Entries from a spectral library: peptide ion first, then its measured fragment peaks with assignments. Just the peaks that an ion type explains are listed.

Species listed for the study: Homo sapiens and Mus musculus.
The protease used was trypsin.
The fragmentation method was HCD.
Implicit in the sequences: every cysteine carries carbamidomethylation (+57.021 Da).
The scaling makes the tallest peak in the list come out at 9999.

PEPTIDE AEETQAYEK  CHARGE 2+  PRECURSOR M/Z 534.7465
[101.072:1150](Imm-Q)  [102.055:4179](Imm-E)  [129.102:5782](y(1)-H2O)  [130.087:2595](y(1)-NH3)
[136.076:3763](Imm-Y)  [147.113:4408](y(1))  [173.092:9999](a(2))  [201.088:7087](b(2))
[258.146:1561](y(2)-H2O)  [276.158:1814](y(2))  [301.152:1062](int TQA)  [439.219:2273](y(3))
[510.258:1738](y(4))  [621.292:802](y(5)-NH3)  [638.325:815](y(5))  [739.366:2546](y(6))
[850.396:1396](y(7)-H2O)  [868.406:4561](y(7))
Reliability: very strong

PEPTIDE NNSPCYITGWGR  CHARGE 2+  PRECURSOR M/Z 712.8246
[136.076:9999](Imm-Y)  [175.119:5418](y(1))  [212.067:3465](b(2)-NH3)  [229.094:8670](b(2))
[232.141:2007](y(2))  [299.096:1374](b(3)-NH3)  [316.122:1633](b(3))  [475.244:1701](y(4))
[555.266:2526](y(9)++)  [576.292:4372](y(5))  [689.377:2944](y(6))  [852.439:3064](y(7))
[1012.463:1828](y(8))  [1109.520:9178](y(9))  [1196.554:2386](y(10))
Reliability: very strong

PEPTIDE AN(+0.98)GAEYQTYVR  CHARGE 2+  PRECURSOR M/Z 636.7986
[101.072:2157](Imm-Q)  [102.055:2190](Imm-E)  [136.076:6578](Imm-Y)  [175.119:6485](y(1))
[187.072:2285](b(2))  [216.098:2331](a(3))  [244.093:5446](b(3))  [274.187:1699](y(2))
[373.133:1295](int N(+0.98)GAE)  [437.251:2033](y(3))  [538.301:4170](y(4))  [666.358:5454](y(5))
[829.422:9999](y(6))  [940.445:1429](y(7)-H2O)  [958.462:6813](y(7))  [1029.505:2325](y(8))
[1086.528:2864](y(9))
Reliability: very strong